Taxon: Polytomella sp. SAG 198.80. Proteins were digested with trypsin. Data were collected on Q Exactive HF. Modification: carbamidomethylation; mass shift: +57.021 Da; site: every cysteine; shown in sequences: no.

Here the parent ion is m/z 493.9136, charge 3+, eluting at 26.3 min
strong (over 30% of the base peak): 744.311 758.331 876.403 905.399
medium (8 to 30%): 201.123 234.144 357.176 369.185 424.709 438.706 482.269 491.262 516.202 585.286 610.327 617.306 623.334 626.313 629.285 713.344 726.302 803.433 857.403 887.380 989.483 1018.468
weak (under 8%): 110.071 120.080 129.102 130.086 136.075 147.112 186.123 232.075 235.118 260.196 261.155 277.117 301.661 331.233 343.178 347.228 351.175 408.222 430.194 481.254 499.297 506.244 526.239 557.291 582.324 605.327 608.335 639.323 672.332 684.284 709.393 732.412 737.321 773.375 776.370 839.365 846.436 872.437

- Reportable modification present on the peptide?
  No, none.

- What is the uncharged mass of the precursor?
  Result 1478.719 Da; calc: (m/z − 1.00728) × 3.

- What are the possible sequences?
  DIERDDIEFISK [very high]

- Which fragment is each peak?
  - 120.080: immonium F
- 129.102: y_1-18
- 130.086: y_1-17
- 147.112: y_1
- 201.123: a_2
- 234.144: y_2
- 347.228: y_3
- 516.202: ERDD internal
- 605.327: y_5-18
- 617.306: y_10-18^2
- 623.334: y_5
- 626.313: y_10^2
- 629.285: b_5
- 726.302: b_6-18
- 744.311: b_6
- 857.403: b_7
Probably co-isolated: RPDIQYTISFGGK (3+, m/z 494.59): y_3 261.155, b_3 369.185, y_4 408.222, b_4 482.269, y_6 608.335, b_5 610.327